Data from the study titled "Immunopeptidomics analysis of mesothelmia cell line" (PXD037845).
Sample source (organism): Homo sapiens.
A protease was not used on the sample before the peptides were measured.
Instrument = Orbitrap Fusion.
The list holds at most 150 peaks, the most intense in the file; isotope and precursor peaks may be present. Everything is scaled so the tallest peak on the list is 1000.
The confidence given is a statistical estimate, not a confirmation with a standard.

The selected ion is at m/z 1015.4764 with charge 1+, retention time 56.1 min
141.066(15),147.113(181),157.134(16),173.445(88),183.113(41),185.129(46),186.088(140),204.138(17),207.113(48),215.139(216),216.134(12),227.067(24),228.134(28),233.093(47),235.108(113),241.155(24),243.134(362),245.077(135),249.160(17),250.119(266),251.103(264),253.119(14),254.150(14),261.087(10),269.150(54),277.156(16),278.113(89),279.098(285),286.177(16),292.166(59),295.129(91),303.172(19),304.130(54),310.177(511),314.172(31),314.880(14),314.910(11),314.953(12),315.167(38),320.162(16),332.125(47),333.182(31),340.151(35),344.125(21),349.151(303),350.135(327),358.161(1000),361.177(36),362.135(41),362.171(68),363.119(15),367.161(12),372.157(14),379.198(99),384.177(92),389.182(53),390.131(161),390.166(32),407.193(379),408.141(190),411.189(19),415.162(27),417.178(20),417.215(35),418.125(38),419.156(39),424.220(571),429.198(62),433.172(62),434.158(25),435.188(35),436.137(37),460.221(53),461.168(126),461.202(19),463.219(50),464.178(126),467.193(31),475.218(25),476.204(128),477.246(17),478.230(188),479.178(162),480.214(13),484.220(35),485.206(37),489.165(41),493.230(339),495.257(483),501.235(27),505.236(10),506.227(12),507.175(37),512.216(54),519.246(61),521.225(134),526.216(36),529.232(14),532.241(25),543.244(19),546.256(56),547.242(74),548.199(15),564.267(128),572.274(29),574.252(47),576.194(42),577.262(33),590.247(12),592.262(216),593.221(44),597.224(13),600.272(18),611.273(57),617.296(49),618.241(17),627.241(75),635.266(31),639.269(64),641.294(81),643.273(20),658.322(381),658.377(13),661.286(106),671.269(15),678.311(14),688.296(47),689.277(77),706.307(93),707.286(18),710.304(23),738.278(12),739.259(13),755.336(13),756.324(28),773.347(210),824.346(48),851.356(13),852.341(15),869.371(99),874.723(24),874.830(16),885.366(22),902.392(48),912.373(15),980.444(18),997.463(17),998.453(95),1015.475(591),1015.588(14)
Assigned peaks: y1 +K (147.113), y2 +Y (310.177), y3 +N (424.220), y4 +A (495.257), y5 +Y (658.322), y6 +D (773.347), y7 +E (902.392), b2 +LE (243.134), b3 +D (358.161), b4 +Y (521.225), b5 +A (592.262), b6 +N (706.307), b7 +Y (869.371), y2-H2O (292.166), y4-H2O (477.246), y4-NH3 (478.230), y5-NH3 (641.294), y6-H2O (755.336), y6-NH3 (756.324), y7-NH3 (885.366), b5-H2O (574.252), b6-H2O (688.296), b6-NH3 (689.277), b7-H2O (851.356), b7-NH3 (852.341), a2 (215.139), a4 (493.230), a5 (564.267), a6 (678.311), precursor-H2O (997.463), precursor-NH3 (998.453), precursor (1015.475), internal AN (186.088), internal YA-CO (207.113), internal ED-H2O (227.067), internal YA (235.108), internal ED (245.077), internal NY-CO (250.119), internal DY-CO (251.103), internal NY (278.113), internal DY (279.098), internal YAN (349.151), internal DYA (350.135), internal EDY-H2O (390.131), internal EDY (408.141), internal DYAN (464.178), internal EDYA (479.178), internal YANY (512.216)
Sequence: LEDYANYK, very strong, 99%
Modified residues: none; Elemental formula: C46H66N10O16; Mass error: +3.2 ppm; Explained intensity: 70%; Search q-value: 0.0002; From protein: Mortality factor 4-like protein 1 (MORF4L1, Q9UBU8); Taxon: Homo sapiens; Observed mass: 1014.469 Da